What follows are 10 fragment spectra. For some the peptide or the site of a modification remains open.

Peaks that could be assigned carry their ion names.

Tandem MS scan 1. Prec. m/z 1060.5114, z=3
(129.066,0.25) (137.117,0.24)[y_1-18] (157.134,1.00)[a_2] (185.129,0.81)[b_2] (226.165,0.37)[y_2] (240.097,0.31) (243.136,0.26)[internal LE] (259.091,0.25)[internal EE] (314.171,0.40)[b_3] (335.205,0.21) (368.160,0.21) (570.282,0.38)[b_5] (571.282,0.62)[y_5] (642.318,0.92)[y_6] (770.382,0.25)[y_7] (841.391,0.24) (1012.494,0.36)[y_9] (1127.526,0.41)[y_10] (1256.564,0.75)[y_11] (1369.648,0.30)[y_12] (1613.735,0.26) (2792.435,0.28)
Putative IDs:
1. ALEQQVEEM[Oxidation]K[Label:13C(6)15N(2)]TQLEELEDELQATEDAK[Label:13C(6)15N(2)] | fairly confident, 90%
Modifications: oxidation on M9, a heavy SILAC label on K10 and a heavy SILAC label on K27

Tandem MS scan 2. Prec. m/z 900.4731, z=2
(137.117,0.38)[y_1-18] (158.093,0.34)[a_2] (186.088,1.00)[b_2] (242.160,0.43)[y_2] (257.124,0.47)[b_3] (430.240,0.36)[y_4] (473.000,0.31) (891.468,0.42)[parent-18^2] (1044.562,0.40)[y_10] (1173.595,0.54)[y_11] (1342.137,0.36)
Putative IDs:
1. NAASFK[Label:13C(6)15N(2)]EVSDSLLTSSK[Label:13C(6)15N(2)] | fairly confident, 90%
Modifications: a heavy SILAC label on K6 and a heavy SILAC label on K17

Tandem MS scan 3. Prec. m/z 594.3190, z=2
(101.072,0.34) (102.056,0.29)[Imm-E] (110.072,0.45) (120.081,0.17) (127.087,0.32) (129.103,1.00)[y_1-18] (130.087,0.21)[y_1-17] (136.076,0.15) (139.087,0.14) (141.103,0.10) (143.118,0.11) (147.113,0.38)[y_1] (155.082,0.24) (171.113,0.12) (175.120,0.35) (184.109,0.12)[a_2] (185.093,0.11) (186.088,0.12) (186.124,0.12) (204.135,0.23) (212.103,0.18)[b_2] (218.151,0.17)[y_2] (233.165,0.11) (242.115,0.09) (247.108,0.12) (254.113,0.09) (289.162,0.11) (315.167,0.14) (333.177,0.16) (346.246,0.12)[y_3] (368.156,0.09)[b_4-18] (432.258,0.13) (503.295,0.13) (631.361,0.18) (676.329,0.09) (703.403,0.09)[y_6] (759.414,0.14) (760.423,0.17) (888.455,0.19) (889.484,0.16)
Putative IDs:
1. [Carbamidomethyl]-GPSSVEDIKAK | tentative, 40%
2. GPSSVE[Carbamidomethyl]DIKAK | doubtful, 15%
3. GPSSVED[Carbamidomethyl]IKAK | doubtful, 15%
Too few site-determining ions to place the modification firmly.

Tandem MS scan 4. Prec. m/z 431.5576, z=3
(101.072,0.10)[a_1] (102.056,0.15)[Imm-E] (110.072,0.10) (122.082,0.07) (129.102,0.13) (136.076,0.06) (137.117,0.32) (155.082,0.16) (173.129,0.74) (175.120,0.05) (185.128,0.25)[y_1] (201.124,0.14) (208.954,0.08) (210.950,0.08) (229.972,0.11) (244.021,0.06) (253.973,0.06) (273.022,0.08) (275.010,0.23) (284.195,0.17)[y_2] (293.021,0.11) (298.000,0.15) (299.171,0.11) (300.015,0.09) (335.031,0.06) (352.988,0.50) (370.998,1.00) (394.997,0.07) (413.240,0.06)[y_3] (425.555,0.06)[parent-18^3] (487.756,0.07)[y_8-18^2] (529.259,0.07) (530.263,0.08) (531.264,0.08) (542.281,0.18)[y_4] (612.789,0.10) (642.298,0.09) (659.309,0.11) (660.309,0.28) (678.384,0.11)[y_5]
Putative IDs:
1. QATENAK[Label:13C(6)15N(2)]EEVR[Label:13C(6)15N(4)] | confident, 99%
Modifications: a heavy SILAC label on K7 and a heavy SILAC label on R11

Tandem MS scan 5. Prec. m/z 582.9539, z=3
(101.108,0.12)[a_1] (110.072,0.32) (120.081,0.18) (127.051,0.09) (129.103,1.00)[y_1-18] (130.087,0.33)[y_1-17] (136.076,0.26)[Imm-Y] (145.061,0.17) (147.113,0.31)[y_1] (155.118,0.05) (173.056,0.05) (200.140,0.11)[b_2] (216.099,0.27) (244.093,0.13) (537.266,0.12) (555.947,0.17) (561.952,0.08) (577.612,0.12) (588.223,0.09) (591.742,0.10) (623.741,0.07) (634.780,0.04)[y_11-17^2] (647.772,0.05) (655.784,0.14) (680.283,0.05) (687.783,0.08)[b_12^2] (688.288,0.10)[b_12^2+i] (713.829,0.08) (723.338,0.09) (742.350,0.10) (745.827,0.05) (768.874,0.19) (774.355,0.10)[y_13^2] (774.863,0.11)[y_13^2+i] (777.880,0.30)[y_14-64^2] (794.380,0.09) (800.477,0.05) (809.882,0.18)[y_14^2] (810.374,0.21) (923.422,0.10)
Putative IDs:
1. KAYVEANQM[Oxidation]LGDLIK with a calcium ion in place of two protons (+37.947 Da) (unlocalised) | tentative, 40%

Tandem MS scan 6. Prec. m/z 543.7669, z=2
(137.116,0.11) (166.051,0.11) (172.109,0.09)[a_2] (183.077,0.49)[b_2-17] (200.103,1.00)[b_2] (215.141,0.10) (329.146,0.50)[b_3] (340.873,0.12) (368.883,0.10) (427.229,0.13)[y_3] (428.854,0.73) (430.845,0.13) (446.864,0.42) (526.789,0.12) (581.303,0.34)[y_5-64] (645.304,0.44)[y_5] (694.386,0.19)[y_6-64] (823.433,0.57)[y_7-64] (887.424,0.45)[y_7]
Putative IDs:
1. AQEIAM[Oxidation]QNR[Label:13C(6)15N(4)] | confident, 99%
Modifications: oxidation on M6 and a heavy SILAC label on R9

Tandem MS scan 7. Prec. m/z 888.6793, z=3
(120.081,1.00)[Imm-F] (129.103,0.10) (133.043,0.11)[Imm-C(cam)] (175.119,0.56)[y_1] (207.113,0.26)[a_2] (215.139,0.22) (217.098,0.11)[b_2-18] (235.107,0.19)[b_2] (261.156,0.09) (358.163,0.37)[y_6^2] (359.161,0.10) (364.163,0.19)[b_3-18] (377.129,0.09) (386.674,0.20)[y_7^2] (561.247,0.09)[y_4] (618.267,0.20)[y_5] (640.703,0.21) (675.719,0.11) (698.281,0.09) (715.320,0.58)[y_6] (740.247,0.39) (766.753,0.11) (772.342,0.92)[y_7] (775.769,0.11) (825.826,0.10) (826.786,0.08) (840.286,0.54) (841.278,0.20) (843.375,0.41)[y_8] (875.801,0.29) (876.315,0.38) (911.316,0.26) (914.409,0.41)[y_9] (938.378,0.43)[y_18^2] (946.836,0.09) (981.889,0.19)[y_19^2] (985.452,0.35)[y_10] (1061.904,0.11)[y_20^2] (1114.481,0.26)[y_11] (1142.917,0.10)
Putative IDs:
1. FSFC[Carbamidomethyl]C[Carbamidomethyl]SPEPEAEAEAAAGPGPC[Carbamidomethyl]ER, carrying a calcium ion in place of two protons (+37.947 Da) at an undetermined site | fairly confident, 90%

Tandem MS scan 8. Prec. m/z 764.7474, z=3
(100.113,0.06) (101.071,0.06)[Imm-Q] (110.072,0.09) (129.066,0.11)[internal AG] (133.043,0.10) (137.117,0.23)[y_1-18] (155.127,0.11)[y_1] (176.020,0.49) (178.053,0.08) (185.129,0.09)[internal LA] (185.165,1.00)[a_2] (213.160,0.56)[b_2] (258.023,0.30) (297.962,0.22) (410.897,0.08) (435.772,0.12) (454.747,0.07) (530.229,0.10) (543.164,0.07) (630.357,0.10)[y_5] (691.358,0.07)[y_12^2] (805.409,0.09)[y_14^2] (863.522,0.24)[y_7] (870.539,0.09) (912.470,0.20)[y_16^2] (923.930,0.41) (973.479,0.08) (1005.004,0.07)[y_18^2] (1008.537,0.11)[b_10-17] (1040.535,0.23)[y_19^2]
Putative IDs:
1. VLAGQTLDINM[Oxidation]AGEPK[Label:13C(6)15N(2)]PDR[Label:13C(6)15N(4)]PK[Label:13C(6)15N(2)] | fairly confident, 90%
Modifications: oxidation on M11, a heavy SILAC label on K16, a heavy SILAC label on R19 and a heavy SILAC label on K21

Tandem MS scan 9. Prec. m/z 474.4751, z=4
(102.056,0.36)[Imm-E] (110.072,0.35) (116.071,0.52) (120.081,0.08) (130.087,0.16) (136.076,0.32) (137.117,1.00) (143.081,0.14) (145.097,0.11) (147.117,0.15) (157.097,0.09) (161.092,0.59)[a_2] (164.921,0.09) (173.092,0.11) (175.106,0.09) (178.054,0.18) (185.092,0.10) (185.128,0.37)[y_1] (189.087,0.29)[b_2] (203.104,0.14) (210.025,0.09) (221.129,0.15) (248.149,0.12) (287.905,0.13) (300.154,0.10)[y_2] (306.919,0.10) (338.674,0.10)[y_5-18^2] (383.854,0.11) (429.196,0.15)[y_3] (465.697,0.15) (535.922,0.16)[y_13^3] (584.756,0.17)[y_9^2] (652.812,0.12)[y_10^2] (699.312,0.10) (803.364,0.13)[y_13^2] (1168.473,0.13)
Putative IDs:
1. TSTTAEK[Label:13C(6)15N(2)]TDEEEK[Label:13C(6)15N(2)]EDR[Label:13C(6)15N(4)] | fairly confident, 90%
Modifications: a heavy SILAC label on K7, a heavy SILAC label on K13 and a heavy SILAC label on R16

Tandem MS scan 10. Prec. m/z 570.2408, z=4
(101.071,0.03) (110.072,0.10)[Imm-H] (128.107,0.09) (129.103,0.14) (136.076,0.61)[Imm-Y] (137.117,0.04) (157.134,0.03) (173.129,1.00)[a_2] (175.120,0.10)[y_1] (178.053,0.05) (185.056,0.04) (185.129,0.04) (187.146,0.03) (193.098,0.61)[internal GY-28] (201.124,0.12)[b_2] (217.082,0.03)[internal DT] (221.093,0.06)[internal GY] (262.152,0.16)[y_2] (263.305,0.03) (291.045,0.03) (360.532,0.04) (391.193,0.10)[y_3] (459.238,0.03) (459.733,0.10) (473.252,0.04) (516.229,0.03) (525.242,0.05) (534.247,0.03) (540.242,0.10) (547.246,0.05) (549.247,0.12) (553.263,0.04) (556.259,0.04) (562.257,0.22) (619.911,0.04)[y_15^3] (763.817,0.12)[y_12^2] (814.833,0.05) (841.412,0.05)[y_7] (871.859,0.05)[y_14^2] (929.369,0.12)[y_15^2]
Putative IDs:
1. SIGYDDTDESH[Carbamidomethyl]C[Carbamidomethyl]AEHIESR | doubtful, 20%
2. SIGYDDTDE[Carbamidomethyl]SHC[Carbamidomethyl]AEHIESR | doubtful, 10%
3. SIGYDDTD[Carbamidomethyl]ESHC[Carbamidomethyl]AEHIESR | doubtful, 5%
Too few site-determining ions to place the modification firmly.

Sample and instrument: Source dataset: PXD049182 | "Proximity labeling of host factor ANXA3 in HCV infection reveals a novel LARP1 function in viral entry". Recorded for this sample: organism: Homo sapiens; hepatitis C virus; strain: Huh7.5; material: cell lysate streptavidin pull-down; extract: biotinylated proteins, streptavidin enrichment, in-gel trypsin digest. Cleavage enzyme: trypsin. Fragmentation was carried out by HCD, with Q Exactive as the instrument.